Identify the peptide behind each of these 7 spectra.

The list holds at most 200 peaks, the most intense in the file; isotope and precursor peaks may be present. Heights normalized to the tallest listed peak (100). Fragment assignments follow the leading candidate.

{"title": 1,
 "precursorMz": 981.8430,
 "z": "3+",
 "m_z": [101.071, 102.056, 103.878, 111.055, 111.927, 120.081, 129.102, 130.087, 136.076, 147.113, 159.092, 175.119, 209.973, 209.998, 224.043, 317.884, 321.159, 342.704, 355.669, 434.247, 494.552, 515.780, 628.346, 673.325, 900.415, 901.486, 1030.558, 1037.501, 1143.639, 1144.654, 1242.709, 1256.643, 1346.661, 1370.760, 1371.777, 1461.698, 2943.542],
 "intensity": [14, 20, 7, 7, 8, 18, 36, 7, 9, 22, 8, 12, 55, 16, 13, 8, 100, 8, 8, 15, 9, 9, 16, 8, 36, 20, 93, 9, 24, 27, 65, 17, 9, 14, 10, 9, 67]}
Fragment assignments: y1 147.113, y2 321.159, y3 434.247, y7 900.415, y11++ 673.325, b8 1030.558, b8++ 515.780, b9 1143.639, b10 1242.709, b11 1370.760, y1-H2O 129.102, y1-NH3 130.087, Imm-Q 101.071, Imm-E 102.056, Imm-F 120.081
Best candidate: RLLEEFLELVQIDSETKHEAEIC[+71.0371]K, 0.90

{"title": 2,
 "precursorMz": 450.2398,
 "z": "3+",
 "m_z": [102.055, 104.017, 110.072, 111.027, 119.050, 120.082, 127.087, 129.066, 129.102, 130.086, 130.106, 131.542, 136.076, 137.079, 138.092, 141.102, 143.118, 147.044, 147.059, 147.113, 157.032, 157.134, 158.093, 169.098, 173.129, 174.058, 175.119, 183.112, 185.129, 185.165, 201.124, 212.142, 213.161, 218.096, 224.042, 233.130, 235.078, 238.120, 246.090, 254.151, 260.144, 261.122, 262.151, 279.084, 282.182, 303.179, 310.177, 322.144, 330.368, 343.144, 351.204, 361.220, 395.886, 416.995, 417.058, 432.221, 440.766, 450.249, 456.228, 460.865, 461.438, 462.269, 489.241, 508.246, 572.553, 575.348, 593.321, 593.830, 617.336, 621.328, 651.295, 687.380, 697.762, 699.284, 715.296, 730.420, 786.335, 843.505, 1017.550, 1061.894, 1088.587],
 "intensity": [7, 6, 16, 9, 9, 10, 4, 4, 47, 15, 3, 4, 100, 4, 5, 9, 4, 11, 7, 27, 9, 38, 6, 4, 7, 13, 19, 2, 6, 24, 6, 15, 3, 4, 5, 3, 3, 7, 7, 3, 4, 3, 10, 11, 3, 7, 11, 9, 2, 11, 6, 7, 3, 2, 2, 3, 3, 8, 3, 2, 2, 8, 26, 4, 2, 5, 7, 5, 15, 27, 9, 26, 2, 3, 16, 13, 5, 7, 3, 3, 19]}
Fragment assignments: y1 175.119, y3 303.179, y4 432.221, y5 489.241, y6 617.336, y7 730.420, y8 843.505, y9 1017.550, y10 1088.587, y11++ 593.321, y11+++ 395.886, b2 261.122, y1-NH3 158.093, a2 233.130, PAC[+71.0371] internal 343.144, PAC[+71.0371]I internal 456.228, Imm-E 102.055, Imm-Y 136.076, Imm-Y isotope 137.079
Best candidate: YPAC[+71.0371]ILKGEGAR, 0.90

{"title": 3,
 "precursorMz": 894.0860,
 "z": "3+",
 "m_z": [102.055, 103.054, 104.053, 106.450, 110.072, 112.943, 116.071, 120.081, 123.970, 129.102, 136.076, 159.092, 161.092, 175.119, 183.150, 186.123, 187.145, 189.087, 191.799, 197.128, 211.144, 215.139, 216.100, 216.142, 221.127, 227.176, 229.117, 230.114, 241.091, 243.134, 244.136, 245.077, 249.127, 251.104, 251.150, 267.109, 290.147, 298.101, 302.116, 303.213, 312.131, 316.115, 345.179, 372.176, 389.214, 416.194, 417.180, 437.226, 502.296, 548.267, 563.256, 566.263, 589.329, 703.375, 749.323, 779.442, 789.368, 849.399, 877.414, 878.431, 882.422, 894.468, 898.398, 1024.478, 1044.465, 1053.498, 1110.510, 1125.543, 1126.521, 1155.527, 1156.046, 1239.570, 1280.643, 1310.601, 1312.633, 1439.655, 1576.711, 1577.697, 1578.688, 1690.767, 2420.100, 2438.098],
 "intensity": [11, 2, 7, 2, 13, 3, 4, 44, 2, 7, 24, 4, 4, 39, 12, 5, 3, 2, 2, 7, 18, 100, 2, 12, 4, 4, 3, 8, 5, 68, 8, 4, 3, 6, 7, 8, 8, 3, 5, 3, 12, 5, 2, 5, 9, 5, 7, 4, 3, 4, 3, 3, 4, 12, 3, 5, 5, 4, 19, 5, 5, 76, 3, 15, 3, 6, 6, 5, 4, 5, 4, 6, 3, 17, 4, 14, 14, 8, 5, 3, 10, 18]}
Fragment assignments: y1 175.119, y2 290.147, y3 389.214, y4 502.296, y5 589.329, y6 703.375, y7 877.414, y8 1024.478, y9 1125.543, y10 1239.570, y11 1310.601, y12 1439.655, y13 1576.711, y18++ 1126.521, y20 2438.098, b2 243.134, b3 372.176, y17-NH3++ 1044.465, y20-H2O 2420.100, a2 215.139, TQ internal 230.114, IH internal 251.150, HE internal 267.109, EEG-H2O internal 298.101, EEG internal 316.115, TQW internal 416.194, WIH internal 437.226, FTQW internal 563.256, Imm-E 102.055, Imm-H 110.072, Imm-F 120.081, Imm-W 159.092, a2 isotope 216.142, b2 isotope 244.136
Best candidate: LEEGFTQWIHEANTFC[+71.0371]NSLVDR, 0.90

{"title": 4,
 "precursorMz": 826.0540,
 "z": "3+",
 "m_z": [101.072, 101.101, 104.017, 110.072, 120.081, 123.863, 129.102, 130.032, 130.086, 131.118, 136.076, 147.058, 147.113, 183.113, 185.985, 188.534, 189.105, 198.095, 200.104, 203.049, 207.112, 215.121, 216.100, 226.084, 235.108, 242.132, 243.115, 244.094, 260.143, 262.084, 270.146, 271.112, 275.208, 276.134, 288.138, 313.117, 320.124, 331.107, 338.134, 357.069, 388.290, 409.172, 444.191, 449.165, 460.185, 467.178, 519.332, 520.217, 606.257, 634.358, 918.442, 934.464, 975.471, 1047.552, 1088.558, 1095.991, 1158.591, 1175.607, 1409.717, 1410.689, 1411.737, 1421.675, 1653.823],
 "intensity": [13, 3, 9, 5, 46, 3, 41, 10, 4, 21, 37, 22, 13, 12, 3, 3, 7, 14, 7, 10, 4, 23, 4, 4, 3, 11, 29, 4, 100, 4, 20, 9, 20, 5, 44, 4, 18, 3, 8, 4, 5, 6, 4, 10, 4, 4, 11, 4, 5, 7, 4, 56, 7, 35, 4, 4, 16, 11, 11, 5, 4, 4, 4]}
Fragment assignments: y1 147.113, y2 275.208, y3 388.290, y4 519.332, y5 634.358, y8 934.464, y9 1047.552, y10 1175.607, y12 1409.717, b2 288.138, y1-H2O 129.102, y1-NH3 130.086, y10-NH3 1158.591, b4-H2O 444.191, a2 260.143, AQ internal 200.104, YA-CO internal 207.112, NE-CO internal 216.100, NE-H2O internal 226.084, YA internal 235.108, NE internal 244.094, C[+71.0371]S internal 262.084, FQ internal 276.134, SSY-H2O internal 320.124, SSY internal 338.134, SSYA internal 409.172, Imm-Q 101.072, Imm-F 120.081, Imm-Y 136.076
Best candidate: LC[+71.0371]SSYAQNESFQLGNEDMLKK, 0.90

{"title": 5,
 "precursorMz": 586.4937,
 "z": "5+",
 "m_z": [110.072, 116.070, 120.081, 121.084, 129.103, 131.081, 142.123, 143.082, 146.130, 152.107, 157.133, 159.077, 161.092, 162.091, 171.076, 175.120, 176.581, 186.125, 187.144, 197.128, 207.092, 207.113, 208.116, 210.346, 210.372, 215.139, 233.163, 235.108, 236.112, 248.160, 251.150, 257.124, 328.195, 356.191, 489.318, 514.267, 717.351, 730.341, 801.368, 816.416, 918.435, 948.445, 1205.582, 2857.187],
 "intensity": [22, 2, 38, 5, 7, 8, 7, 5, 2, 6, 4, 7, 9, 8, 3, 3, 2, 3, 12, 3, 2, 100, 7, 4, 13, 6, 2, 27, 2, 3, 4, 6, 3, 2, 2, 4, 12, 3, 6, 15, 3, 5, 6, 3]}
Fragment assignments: y2 248.160, y4 514.267, y6 730.341, y7 801.368, y8 948.445, y11 1205.582, b2 235.108, y1-H2O 129.103, y2-NH3++ 116.070, a2 207.113, SA-CO internal 131.081, SA internal 159.077, LT-CO internal 187.144, LT-H2O internal 197.128, LT internal 215.139, IH internal 251.150, Imm-H 110.072, Imm-F 120.081, Imm-F isotope 121.084, a2 isotope 208.116, b2 isotope 236.112
Best candidate: SFLTSAETLIHGDLHTGSIFASEHETK, 0.90
PTMs: none
Calculated mass: 2927.4301 Da
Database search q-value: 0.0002

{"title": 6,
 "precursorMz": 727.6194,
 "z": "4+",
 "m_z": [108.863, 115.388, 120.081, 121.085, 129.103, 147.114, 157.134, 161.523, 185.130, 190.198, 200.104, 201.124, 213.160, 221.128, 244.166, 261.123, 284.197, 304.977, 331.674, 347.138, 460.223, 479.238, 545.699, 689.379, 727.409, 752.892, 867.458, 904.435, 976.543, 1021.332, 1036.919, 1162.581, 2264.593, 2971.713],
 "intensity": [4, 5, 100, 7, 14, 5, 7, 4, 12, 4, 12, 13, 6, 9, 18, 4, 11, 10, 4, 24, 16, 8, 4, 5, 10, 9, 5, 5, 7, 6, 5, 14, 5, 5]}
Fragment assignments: y1 147.114, y2 244.166, y10 1162.581, y14++ 752.892, b2 200.104, b3 347.138, b4 460.223, y1-H2O 129.103, LA-CO internal 157.134, LA internal 185.130, Imm-F 120.081, Imm-F isotope 121.085
Best candidate: AQM[+15.9949]LPLADTFADIGATIADNFQTNKPK, 0.90
PTMs: oxidation on M3
Calculated mass: 2906.4484 Da
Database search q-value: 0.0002

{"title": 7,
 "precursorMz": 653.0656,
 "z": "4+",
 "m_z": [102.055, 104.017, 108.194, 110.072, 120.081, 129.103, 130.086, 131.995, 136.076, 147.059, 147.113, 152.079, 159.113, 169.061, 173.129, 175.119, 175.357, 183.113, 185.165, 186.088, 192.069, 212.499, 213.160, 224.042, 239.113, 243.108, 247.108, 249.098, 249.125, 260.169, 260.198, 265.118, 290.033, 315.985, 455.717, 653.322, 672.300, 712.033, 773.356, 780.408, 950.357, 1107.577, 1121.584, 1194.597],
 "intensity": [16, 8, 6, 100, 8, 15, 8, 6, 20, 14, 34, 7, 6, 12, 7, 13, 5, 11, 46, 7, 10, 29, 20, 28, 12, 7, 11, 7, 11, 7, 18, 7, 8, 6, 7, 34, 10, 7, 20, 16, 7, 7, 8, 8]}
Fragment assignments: y1 175.119, y5 672.300, y6 773.356, y7++ 455.717, b2 213.160, a2 185.165, Imm-E 102.055, Imm-H 110.072, Imm-Y 136.076
Best candidate: VLEHTYEHVDYISLHTYYGNR, 0.90
PTMs: none
Calculated mass: 2608.2347 Da
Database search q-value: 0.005

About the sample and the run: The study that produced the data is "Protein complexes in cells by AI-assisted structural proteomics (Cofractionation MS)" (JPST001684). Organism(s): Bacillus subtilis subsp. subtilis str. 168. Proteins were subjected to digestion with trypsin. The instrument used was Q Exactive.